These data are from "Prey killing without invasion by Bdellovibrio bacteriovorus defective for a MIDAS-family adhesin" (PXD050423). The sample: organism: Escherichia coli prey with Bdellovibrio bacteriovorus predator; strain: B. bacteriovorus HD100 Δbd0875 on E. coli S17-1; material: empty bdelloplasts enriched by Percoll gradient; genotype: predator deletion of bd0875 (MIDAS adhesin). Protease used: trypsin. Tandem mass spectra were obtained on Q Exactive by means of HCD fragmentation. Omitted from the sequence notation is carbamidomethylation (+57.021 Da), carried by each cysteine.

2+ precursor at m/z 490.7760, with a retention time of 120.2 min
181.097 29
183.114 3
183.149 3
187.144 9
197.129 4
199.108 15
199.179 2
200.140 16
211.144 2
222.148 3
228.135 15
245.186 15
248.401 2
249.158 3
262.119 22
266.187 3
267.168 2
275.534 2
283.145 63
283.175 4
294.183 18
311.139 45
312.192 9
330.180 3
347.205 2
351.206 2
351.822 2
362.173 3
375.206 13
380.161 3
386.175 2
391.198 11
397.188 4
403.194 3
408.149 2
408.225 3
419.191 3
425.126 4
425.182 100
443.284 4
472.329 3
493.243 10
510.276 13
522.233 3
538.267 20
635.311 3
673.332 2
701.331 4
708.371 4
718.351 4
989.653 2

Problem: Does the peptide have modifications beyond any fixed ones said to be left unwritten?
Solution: Negative.

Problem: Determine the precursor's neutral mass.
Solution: In daltons, 979.537, from (m/z − 1.00728) × 2.

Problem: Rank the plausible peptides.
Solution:
1. YFNLPTIL (prob. 95%)

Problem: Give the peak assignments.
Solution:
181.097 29 PT-H2O internal
183.114 3 none
183.149 3 LP-CO internal
187.144 9 none
197.129 4 none
199.108 15 PT internal
199.179 2 none
200.140 16 NL-CO internal
211.144 2 LP internal
222.148 3 none
228.135 15 NL internal
245.186 15 y2
248.401 2 none
249.158 3 none
262.119 22 FN internal
266.187 3 none
267.168 2 none
275.534 2 none
283.145 63 a2
283.175 4 none
294.183 18 LPT-H2O internal
311.139 45 b2
312.192 9 LPT internal
330.180 3 none
347.205 2 none
351.206 2 none
351.822 2 none
362.173 3 none
375.206 13 FNL internal
380.161 3 none
386.175 2 none
391.198 11 none
397.188 4 a3
403.194 3 none
408.149 2 none
408.225 3 none
419.191 3 none
425.126 4 none
425.182 100 b3
443.284 4 y4
472.329 3 none
493.243 10 none
510.276 13 none
522.233 3 none
538.267 20 b4
635.311 3 none
673.332 2 none
701.331 4 none
708.371 4 none
718.351 4 b6-H2O
989.653 2 none

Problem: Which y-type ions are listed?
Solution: y2 and y4.